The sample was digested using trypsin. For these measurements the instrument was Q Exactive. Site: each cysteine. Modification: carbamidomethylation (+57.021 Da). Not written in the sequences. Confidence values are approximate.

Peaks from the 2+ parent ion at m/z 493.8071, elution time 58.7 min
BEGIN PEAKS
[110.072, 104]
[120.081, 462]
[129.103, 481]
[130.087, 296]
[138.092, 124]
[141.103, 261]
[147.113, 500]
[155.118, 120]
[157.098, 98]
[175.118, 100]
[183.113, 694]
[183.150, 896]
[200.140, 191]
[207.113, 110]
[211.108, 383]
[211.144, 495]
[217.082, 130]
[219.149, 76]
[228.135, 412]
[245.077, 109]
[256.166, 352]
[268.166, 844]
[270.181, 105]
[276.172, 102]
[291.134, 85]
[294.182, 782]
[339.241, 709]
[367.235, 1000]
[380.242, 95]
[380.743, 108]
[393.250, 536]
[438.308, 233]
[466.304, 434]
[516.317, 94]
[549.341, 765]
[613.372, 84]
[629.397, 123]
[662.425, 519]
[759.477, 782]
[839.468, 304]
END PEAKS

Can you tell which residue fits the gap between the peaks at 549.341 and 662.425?
The gap equals 113.084 and corresponds to leucine or isoleucine (L/I), which has a residue mass of 113.084.

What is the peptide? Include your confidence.
INPLGVVFK, 0.99

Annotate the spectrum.
120.081 imm F | 129.103 y1-H2O | 130.087 y1-NH3 | 147.113 y1 | 157.098 internal-GV | 183.150 internal-PL-CO | 200.140 a2 | 211.108 b2-NH3 | 211.144 internal-PL | 228.135 b2 | 256.166 internal-GVV | 268.166 internal-PLG | 270.181 internal-LGV | 276.172 y2-H2O | 294.182 y2 | 367.235 internal-PLGV | 380.242 y7++ | 393.250 y3 | 466.304 internal-PLGVV | 549.341 y5 | 613.372 internal-PLGVVF | 662.425 y6 | 759.477 y7

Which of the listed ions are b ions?
b2.

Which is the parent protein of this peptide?
Outer membrane protein beta-barrel domain-containing protein (TPHV1_70042, A0A0B7GWW7, Treponema phagedenis), residues 206 to 214 (not unique: other genes encoding it, 1).

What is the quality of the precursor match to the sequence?
A theoretical m/z of 493.8053 puts the error at +3.6 ppm.

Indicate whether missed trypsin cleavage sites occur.
No site was missed.